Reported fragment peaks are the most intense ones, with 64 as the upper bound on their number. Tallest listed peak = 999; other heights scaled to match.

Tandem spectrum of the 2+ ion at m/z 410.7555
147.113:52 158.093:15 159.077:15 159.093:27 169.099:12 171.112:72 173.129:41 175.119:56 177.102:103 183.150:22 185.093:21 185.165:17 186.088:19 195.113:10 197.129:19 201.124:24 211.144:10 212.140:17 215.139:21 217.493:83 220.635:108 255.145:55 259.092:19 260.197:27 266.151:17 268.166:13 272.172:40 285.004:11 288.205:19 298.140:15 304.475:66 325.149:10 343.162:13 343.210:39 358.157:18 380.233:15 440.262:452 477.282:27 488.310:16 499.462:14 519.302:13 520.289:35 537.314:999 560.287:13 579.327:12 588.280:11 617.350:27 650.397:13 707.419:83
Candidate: IGIPPAPR
Conf.: 99%
Lower-ranked matches: none close
Chemical formula: C38H65N11O9
Calculated mass: 819.4967 Da
Error: -0.3 ppm
Share of listed intensity explained: 72%
Protein match: Stress-70 protein, mitochondrial (HSPA9, P38646)
Position in protein: 506-513
Taxon: Homo sapiens
Observed mass: 819.496 Da
Cleavage: one end was not made by the enzyme
Order not shown by the fragments: none
Annotated peaks: {"175.119": "y1", "272.172": "y2", "343.210": "y3", "440.262": "y4", "220.635": "y4++", "537.314": "y5", "650.397": "y6", "707.419": "y7", "171.112": "b2", "158.093": "y1-NH3", "255.145": "y2-NH3", "520.289": "y5-NH3", "169.099": "int PA", "183.150": "int IP-CO", "195.113": "int PP", "211.144": "int IP", "266.151": "int PPA", "268.166": "int GIP"}

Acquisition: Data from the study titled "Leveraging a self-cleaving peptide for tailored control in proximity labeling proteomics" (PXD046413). The sample under study is from Homo sapiens. Experimental condition: material: cells; extract: streptavidin pull-down of biotinylated proteins. The sample was digested using trypsin. Acquisition was done on Q Exactive HF. Charge deconvolution was applied to those fragments whose charge was readable.